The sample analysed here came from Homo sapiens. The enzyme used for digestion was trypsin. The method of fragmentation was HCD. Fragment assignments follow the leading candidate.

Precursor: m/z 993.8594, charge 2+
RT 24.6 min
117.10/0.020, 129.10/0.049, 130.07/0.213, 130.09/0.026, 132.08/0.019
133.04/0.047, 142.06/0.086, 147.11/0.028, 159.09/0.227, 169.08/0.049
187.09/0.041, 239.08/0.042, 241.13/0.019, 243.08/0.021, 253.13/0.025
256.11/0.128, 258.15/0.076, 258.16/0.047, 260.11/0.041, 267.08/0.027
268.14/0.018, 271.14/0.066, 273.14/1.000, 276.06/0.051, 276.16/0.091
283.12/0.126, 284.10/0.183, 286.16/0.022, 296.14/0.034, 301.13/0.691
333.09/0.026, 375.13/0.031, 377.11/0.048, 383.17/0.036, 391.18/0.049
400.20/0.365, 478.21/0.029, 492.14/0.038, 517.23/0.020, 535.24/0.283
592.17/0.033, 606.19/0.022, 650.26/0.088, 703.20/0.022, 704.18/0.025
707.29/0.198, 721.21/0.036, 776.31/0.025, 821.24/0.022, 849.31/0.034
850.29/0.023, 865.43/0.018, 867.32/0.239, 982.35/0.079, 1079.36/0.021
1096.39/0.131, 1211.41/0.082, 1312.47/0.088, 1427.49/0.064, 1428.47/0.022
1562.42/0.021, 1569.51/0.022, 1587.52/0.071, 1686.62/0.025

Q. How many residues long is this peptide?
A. 17 amino acid residues.

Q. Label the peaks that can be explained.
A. 147.11 y1 +K, 276.16 y2 +E, 391.18 y3 +D, 478.21 y4 +S, 535.24 y5 +G, 650.26 y6 +D, 707.29 y7 +G, 867.32 y8 +C(+57.02), 982.35 y9 +D, 1096.39 y10 +N, 1211.41 y11 +D, 1312.47 y12 +T, 1427.49 y13 +D, 1587.52 y14 +C(+57.02), 301.13 b2 +NW, 400.20 b3 +V, 776.31 b6 +C(+57.02)DT, 129.10 y1-H2O, 130.09 y1-NH3, 258.15 y2-H2O, 517.23 y5-H2O, 849.31 y8-H2O, 850.29 y8-NH3, 1079.36 y10-NH3, 1569.51 y14-H2O, 283.12 b2-H2O, 284.10 b2-NH3, 383.17 b3-NH3, 273.14 a2, 258.16 internal WV-CO, 260.11 internal VC(+57.02), 276.06 internal C(+57.02)D, 286.16 internal WV, 333.09 internal DC(+57.02)G, 375.13 internal VC(+57.02)D, 377.11 internal C(+57.02)DT, 492.14 internal C(+57.02)DTD, 133.04 immonium C(cam), 159.09 immonium W

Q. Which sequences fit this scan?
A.
1) NWVC(+57.02)DTDNDC(+57.02)GDGSDEK (prob. 0.99)

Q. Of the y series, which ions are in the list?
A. y1, y2, y3, y4, y5, y6, y7, y8, y9, y10, y11, y12, y13 and y14.

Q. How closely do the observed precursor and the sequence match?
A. Compared with the calculated m/z (993.8575), the error amounts to +2.0 ppm.

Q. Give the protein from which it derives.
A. Low-density lipoprotein receptor-related protein 2 (LRP2, P98164), residues 1125 to 1141.

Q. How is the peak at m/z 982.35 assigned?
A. For m/z 982.35, the assignment is y9: the last 9 residues (DCGDGSDEK), charge 1+.